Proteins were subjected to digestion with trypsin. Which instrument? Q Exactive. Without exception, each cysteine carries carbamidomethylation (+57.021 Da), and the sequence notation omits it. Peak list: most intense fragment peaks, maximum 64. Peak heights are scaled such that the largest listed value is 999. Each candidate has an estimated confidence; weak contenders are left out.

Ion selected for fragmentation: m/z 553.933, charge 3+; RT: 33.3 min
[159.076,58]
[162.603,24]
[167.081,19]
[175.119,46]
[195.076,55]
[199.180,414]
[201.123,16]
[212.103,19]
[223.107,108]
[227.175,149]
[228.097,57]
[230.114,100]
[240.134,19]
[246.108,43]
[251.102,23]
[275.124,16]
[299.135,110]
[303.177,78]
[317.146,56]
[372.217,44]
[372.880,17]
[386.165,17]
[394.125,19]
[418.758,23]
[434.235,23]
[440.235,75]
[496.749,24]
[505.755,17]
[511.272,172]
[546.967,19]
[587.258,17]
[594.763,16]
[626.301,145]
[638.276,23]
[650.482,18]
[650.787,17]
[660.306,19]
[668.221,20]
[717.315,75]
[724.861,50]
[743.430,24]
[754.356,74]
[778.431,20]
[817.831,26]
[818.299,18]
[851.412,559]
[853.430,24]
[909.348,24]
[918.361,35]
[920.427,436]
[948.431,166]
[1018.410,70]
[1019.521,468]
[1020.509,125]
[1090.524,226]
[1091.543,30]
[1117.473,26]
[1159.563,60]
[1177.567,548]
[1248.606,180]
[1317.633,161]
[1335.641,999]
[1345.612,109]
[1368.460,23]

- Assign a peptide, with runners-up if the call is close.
  * ILSASAVS(ph)PQDAHQR (99%)

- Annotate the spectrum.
  m/z 1335.641: y13-H3PO4
m/z 851.412: y7
m/z 1177.567: y11-H3PO4
m/z 920.427: y8-H3PO4
m/z 199.180: a2
m/z 1248.606: y12-H3PO4
m/z 511.272: y4
m/z 227.175: b2
m/z 626.301: y5
m/z 230.114: internal ASA
m/z 303.177: y2
m/z 717.315: y13^2+
m/z 440.235: y3
m/z 754.356: y6
m/z 1018.410: y8
m/z 159.076: internal SA
m/z 228.097: internal SAS-H2O
m/z 317.146: internal SASA
m/z 724.861: y14-H3PO4^2+
m/z 175.119: y1
m/z 246.108: internal SAS
m/z 1117.473: y9
m/z 638.276: y11^2+
m/z 212.103: internal ASA-H2O
m/z 201.123: internal LS
m/z 594.763: y10^2+

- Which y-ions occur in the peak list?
  y1, y2, y3, y4, y5, y6, y7, y8, y9, y10, y11 and y13.

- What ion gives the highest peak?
  The peak at m/z 1335.641 is y13-H3PO4: the last 13 residues (SASAVSPQDAHQR), charge 1+ after loss of phosphoric acid.